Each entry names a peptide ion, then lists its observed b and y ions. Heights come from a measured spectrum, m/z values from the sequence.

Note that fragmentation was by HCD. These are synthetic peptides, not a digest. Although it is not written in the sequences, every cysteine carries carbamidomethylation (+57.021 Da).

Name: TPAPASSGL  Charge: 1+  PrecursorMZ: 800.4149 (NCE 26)
189.12, int 7 "y2+"
199.11, int 39 "b2+"
270.14, int 49 "b3+"
363.19, int 38 "y4+"
367.20, int 27 "b4+"
434.22, int 13 "y5+"
438.23, int 149 "b5+"
525.27, int 109 "b6+"
531.28, int 1000 "y6+"
602.31, int 239 "y7+"
612.30, int 89 "b7+"
669.32, int 54 "b8+"
699.37, int 81 "y8+"

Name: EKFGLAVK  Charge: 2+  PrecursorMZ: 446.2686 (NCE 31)
147.11, int 637 "y1+"
246.18, int 414 "y2+"
258.14, int 60 "b2+"
317.22, int 343 "y3+"
317.70, int 17 "y6++"
381.75, int 133 "y7++"
405.21, int 122 "b3+"
430.30, int 87 "y4+"
487.32, int 487 "y5+"
575.32, int 16 "b5+"
634.39, int 1000 "y6+"
646.36, int 43 "b6+"
745.42, int 30 "b7+"
762.49, int 31 "y7+"

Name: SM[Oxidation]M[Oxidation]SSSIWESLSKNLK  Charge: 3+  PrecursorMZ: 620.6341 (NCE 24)
147.11, int 51 "y1+"
235.07, int 231 "b2+"
260.20, int 12 "y2+"
382.11, int 50 "b3+"
395.25, int 61 "y7++"
459.77, int 32 "y8++"
469.14, int 21 "b4+"
502.33, int 16 "y4+"
552.81, int 83 "y9++"
589.37, int 70 "y5+"
643.21, int 28 "b6+"
652.86, int 39 "y11++"
696.38, int 117 "y12++"
702.45, int 12 "y6+"
739.90, int 372 "y13++"
756.29, int 35 "b7+"
789.48, int 103 "y7+"
813.41, int 1000 "y14++"
857.39, int 18 "b15++"
886.93, int 12 "y15++"
918.53, int 55 "y8+"
1104.60, int 21 "y9+"
1217.69, int 11 "y10+"

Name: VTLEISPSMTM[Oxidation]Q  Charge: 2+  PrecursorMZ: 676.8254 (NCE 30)
147.08, int 777 "y1+"
201.12, int 438 "b2+"
294.11, int 618 "y2+"
314.21, int 111 "b3+"
395.16, int 471 "y3+"
443.25, int 669 "b4+"
526.20, int 131 "y4+"
556.33, int 222 "b5+"
643.37, int 92 "b6+"
710.28, int 1000 "y6+"
797.32, int 774 "y7+"
910.40, int 67 "y8+"
958.49, int 60 "b9+"

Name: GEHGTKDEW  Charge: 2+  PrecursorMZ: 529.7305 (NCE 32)
187.07, int 46 "b2+"
205.10, int 341 "y1+"
324.13, int 233 "b3+"
363.16, int 65 "b7++"
381.15, int 97 "b4+"
427.69, int 219 "b8++"
436.70, int 1000 "y7++"
482.20, int 87 "b5+"
501.22, int 35 "y8++"
577.26, int 73 "y4+"
610.29, int 48 "b6+"
678.31, int 64 "y5+"
725.32, int 115 "b7+"
735.33, int 389 "y6+"
854.36, int 215 "b8+"
872.39, int 213 "y7+"

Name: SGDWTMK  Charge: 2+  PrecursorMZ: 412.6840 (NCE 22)
145.06, int 480 "b2+"
147.11, int 458 "y1+"
260.09, int 246 "b3+"
278.15, int 119 "y2+"
379.20, int 187 "y3+"
565.28, int 408 "y4+"
680.31, int 1000 "y5+"
737.33, int 661 "y6+"

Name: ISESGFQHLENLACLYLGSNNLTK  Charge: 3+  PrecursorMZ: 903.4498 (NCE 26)
147.11, int 52 "y1+"
201.12, int 50 "b2+"
248.16, int 168 "y2+"
330.17, int 31 "b3+"
475.29, int 52 "y4+"
589.33, int 46 "y5+"
621.29, int 37 "b6+"
621.79, int 226 "b11++"
641.83, int 39 "y11++"
676.36, int 206 "y6+"
677.35, int 206 "y12++"
678.33, int 256 "b12++"
713.85, int 201 "b13++"
733.38, int 1000 "y7+"
749.35, int 129 "b7+"
793.87, int 331 "b14++"
846.47, int 634 "y8+"
850.41, int 226 "b15++"
931.94, int 190 "b16++"
1009.53, int 579 "y9+"
1122.62, int 151 "y10+"
1128.53, int 144 "b10+"
1242.57, int 169 "b11+"
1282.65, int 226 "y11+"
1298.13, int 69 "y23++"
1353.68, int 93 "y12+"
1355.66, int 165 "b12+"
1426.70, int 193 "b13+"

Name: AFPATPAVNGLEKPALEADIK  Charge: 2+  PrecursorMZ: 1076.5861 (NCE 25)
147.11, int 52 "y1+"
219.11, int 29 "b2+"
260.20, int 165 "y2+"
316.17, int 73 "b3+"
375.22, int 38 "y3+"
387.20, int 72 "b4+"
446.26, int 49 "y4+"
488.25, int 328 "b5+"
575.30, int 46 "y5+"
755.41, int 99 "b8+"
832.96, int 551 "y16++"
856.48, int 193 "y8+"
883.49, int 125 "y17++"
946.99, int 56 "b19++"
967.53, int 1000 "y19++"
984.57, int 85 "y9+"
1113.61, int 64 "y10+"
1168.60, int 53 "b12+"
1283.72, int 140 "y12+"
1397.76, int 153 "y13+"
1664.92, int 320 "y16+"

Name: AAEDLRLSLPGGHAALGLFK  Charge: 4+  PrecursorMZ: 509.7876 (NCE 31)
143.08, int 303 "b2+"
147.11, int 292 "y1+"
204.14, int 28 "y3++"
272.12, int 22 "b3+"
294.18, int 135 "y2+"
356.54, int 64 "y11+++"
428.76, int 113 "y8++"
457.27, int 61 "y9++"
464.29, int 44 "y4+"
485.78, int 75 "y10++"
534.30, int 553 "y11++"
550.67, int 367 "y16+++"
577.37, int 43 "y5+"
589.01, int 250 "y17+++"
632.02, int 1000 "y18+++"
634.36, int 60 "y13++"
648.41, int 147 "y6+"
655.70, int 620 "y19+++"
659.35, int 137 "b13++"
694.87, int 38 "b14++"
719.45, int 185 "y7+"
970.55, int 72 "y10+"
1067.60, int 36 "y11+"

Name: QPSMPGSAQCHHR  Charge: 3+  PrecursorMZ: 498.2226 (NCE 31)
175.12, int 132 "y1+"
226.12, int 21 "b2+"
312.18, int 110 "y2+"
448.20, int 70 "y7++"
449.24, int 87 "y3+"
476.71, int 104 "y8++"
525.24, int 1000 "y9++"
590.76, int 20 "y10++"
609.27, int 120 "y4+"
634.27, int 68 "y11++"
737.33, int 66 "y5+"
952.42, int 65 "y8+"
1049.47, int 22 "y9+"

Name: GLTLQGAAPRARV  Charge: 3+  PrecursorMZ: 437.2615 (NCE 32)
118.09, int 6 "y1+"
171.11, int 170 "b2+"
272.16, int 102 "b3+"
274.19, int 12 "y2+"
299.69, int 29 "y5++"
335.21, int 31 "y6++"
345.22, int 12 "y3+"
370.73, int 24 "y7++"
385.24, int 4 "b4+"
399.24, int 433 "y8++"
463.27, int 1000 "y9++"
483.28, int 9 "b10++"
519.81, int 526 "y10++"
570.34, int 844 "y11++"
598.38, int 11 "y5+"
669.42, int 5 "y6+"
740.45, int 3 "y7+"
797.47, int 23 "y8+"
809.45, int 4 "b9+"
925.53, int 13 "y9+"

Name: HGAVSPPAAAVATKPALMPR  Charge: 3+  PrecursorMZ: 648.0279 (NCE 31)
175.12, int 36 "y1+"
195.09, int 222 "b2+"
266.12, int 127 "b3+"
272.17, int 36 "y2+"
275.14, int 31 "b6++"
323.67, int 91 "b7++"
342.70, int 53 "y6++"
359.19, int 129 "b8++"
365.19, int 117 "b4+"
394.71, int 335 "b9++"
403.21, int 27 "y3+"
406.74, int 42 "y7++"
430.22, int 322 "b10++"
452.23, int 151 "b5+"
479.76, int 79 "b11++"
492.79, int 70 "y9++"
515.28, int 32 "b12++"
516.30, int 20 "y4+"
542.32, int 29 "y10++"
549.28, int 30 "b6+"
565.80, int 15 "b13++"
577.84, int 35 "y11++"
587.33, int 29 "y5+"
613.36, int 28 "y12++"
684.39, int 1000 "y6+"
697.40, int 68 "y14++"
717.37, int 106 "b8+"
745.93, int 637 "y15++"
788.40, int 109 "b9+"
789.45, int 217 "y16++"
812.48, int 146 "y7+"
838.98, int 49 "y17++"
859.44, int 317 "b10+"
874.50, int 69 "y18++"
903.01, int 71 "y19++"
958.51, int 105 "b11+"
984.57, int 367 "y9+"
1029.55, int 106 "b12+"
1083.63, int 157 "y10+"
1130.60, int 60 "b13+"
1154.67, int 108 "y11+"
1225.71, int 45 "y12+"
1296.75, int 22 "y13+"
1393.80, int 77 "y14+"
1490.85, int 34 "y15+"

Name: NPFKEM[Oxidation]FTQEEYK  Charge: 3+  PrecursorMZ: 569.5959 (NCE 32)
147.11, int 742 "y1+"
212.10, int 168 "b2+"
310.18, int 718 "y2+"
439.22, int 157 "y3+"
568.26, int 508 "y4+"
674.81, int 351 "y10++"
696.32, int 833 "y5+"
748.34, int 679 "y11++"
796.87, int 282 "y12++"
797.37, int 1000 "y6+"
944.44, int 370 "y7+"

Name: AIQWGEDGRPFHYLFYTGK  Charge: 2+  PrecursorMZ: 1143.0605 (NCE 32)
147.11, int 151 "y1+"
185.13, int 406 "b2+"
204.13, int 455 "y2+"
305.18, int 716 "y3+"
313.19, int 958 "b3+"
468.25, int 986 "y4+"
499.27, int 138 "b4+"
615.31, int 796 "y5+"
697.83, int 922 "b12++"
728.40, int 359 "y6+"
779.37, int 1000 "b13++"
800.36, int 154 "b7+"
835.91, int 973 "b14++"
891.46, int 345 "y7+"
909.44, int 640 "b15++"
986.97, int 161 "y16++"
990.97, int 224 "b16++"
1013.48, int 565 "b9+"
1051.00, int 256 "y17++"
1272.64, int 199 "y10+"
1394.66, int 319 "b12+"
1485.76, int 436 "y12+"
1557.72, int 213 "b13+"
1670.81, int 255 "b14+"
1786.85, int 188 "y15+"
1817.88, int 175 "b15+"